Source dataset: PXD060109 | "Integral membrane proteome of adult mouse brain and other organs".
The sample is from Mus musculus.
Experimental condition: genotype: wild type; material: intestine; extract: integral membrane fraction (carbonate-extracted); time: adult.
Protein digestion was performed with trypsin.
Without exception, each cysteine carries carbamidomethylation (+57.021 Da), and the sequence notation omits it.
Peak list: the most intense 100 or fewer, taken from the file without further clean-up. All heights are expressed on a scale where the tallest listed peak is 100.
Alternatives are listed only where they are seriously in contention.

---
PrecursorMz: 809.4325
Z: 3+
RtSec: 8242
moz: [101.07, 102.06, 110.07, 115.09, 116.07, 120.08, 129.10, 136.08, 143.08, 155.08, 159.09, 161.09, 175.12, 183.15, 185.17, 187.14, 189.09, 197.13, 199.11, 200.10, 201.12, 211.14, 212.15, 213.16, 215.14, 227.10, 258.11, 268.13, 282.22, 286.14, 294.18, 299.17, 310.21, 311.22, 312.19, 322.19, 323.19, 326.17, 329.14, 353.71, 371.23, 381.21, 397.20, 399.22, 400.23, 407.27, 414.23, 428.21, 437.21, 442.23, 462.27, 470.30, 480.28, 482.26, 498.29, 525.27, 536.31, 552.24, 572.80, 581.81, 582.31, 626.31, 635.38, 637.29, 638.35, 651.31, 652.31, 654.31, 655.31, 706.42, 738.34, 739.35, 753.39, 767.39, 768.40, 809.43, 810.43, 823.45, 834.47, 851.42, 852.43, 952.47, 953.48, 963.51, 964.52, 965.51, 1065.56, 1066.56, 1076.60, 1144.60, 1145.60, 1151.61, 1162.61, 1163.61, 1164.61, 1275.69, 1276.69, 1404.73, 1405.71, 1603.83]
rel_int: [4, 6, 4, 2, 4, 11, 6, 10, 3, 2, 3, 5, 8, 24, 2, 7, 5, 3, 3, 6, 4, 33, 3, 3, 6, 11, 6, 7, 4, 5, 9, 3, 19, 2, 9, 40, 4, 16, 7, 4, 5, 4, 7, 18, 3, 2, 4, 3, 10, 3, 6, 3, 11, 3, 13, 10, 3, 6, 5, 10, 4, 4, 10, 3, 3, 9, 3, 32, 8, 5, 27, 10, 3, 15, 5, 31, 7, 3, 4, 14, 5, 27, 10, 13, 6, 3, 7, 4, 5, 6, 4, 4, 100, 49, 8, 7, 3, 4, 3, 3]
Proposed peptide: STPLVPEVAQEIPLTLSVDDFR
Posterior probability: 0.99
Mods: none; Chemical formula: C109H176N26O36; Calculated mass: 2425.2741 Da; Precursor mass error: +0.7 ppm; Cleavages seen: 17 of 21; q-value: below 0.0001; Protein match: Occludin (Ocln, Q61146); Position in protein: 342-363; Species: Mus musculus; Precursor neutral mass: 2425.276 Da
Ion assignments: 1162.61 (y10+), 1163.61 (y10+ isotope), 322.19 (y2+), 211.14 (int. PL), 654.31 (int. PEVAQE), 809.43 (precursor+++), 738.34 (y6+), 952.47 (y8+), 183.15 (int. PL-CO), 310.21 (int. PLV), 399.22 (b4+), 326.17 (int. VPE), 851.42 (y7+), 498.29 (b5+), 480.28 (b5-H2O+), 120.08 (imm. F), 227.10 (int. PE), 953.48 (y8+ isotope), 581.81 (y10++), 635.38 (int. PLVPEV), 437.21 (y3+), 525.27 (int. PEVAQ), 739.35 (y6+ isotope), 294.18 (int. TPL-H2O), 312.19 (int. TPL), 651.31 (y5+), 1164.61 (y10+ 2nd isotope), 655.31 (int. PEVAQE isotope), 175.12 (y1+), 397.20 (int. PEVA), 329.14 (int. AQE), 1065.56 (y9+), 268.13 (b3-H2O+), 1275.69 (y11+), 187.14 (int. LT-CO), 102.06 (imm. E), 258.11 (int. QE), 215.14 (int. LT), 552.24 (y4+), 200.10 (int. AQ), 1144.60 (y10-H2O+), 189.09 (b2+), 572.80 (y10-H2O++), 852.43 (y7+ isotope), 161.09 (a2+), 286.14 (b3+), 381.21 (b4-H2O+), 1066.56 (y9+ isotope), 323.19 (y2+ isotope), 582.31 (y10++ isotope), 101.07 (imm. Q), 1145.60 (y10-H2O+ isotope), 201.12 (int. LS), 1404.73 (y12+), 536.31 (int. PLVPE), 400.23 (b4+ isotope), 197.13 (int. VP), 213.16 (int. LV), 823.45 (b8+), 1276.69 (y11+ isotope), 199.11 (int. TP), 212.15 (int. PL isotope), 652.31 (y5+ isotope), 299.17 (int. VAQ), 638.35 (y11++), 428.21 (int. EVAQ), 1603.83 (y14+), 185.17 (int. LV-CO), 407.27 (int. PLVP), 311.22 (int. PLV isotope)